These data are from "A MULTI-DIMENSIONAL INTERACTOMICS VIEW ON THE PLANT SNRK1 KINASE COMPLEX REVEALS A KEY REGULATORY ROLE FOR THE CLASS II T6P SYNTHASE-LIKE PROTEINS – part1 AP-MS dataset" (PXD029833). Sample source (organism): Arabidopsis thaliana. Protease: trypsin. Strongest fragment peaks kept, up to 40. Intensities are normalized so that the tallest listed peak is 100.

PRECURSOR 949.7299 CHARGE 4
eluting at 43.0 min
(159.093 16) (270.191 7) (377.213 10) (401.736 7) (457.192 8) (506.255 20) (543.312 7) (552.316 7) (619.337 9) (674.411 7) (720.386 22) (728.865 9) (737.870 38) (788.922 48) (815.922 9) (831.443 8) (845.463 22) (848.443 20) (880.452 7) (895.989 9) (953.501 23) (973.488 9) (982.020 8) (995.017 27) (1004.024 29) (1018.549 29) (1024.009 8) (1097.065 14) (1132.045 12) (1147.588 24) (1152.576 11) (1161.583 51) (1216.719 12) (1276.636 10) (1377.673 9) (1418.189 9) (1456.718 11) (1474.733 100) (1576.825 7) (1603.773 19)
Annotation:
- y3, 377.21
- y4, 506.26
- y5, 619.34
- y6, 720.39
- y7, 848.44
- y9, 1018.55
- y10, 1147.59
- y11, 1276.64
- y12, 1377.67
- y13, 1474.73
- y13²⁺, 737.87
- y14, 1603.77
- b2, 270.19
- b6, 674.41
- b7²⁺, 401.74
- b10²⁺, 552.32
- b11, 1216.72
- b15, 1576.83
- b15²⁺, 788.92
- b16²⁺, 845.46
- b17²⁺, 895.99
- b18²⁺, 953.50
- b19²⁺, 1004.02
- b20²⁺, 1097.07
- b21²⁺, 1161.58
- b26²⁺, 1418.19
- y13-H2O, 1456.72
- y13-H2O²⁺, 728.87
- b10-H2O²⁺, 543.31
- b19-H2O²⁺, 995.02
- b21-H2O²⁺, 1152.58
- internal EPTE, 457.19
- imm W, 159.09
Possible sequences: {"RIPGLHQITSIGSTDITDTWEPTEEGLQTIETTR": "99%"}
Theoretical neutral mass: 3794.8963 Da
Precursor error: -1.5 ppm
Explained intensity: 91%
Observed mass: 3794.890 Da
Order not fixed by the main ion series: R1-I2, P3-H6, I8-S10, G12-D15, T32-R34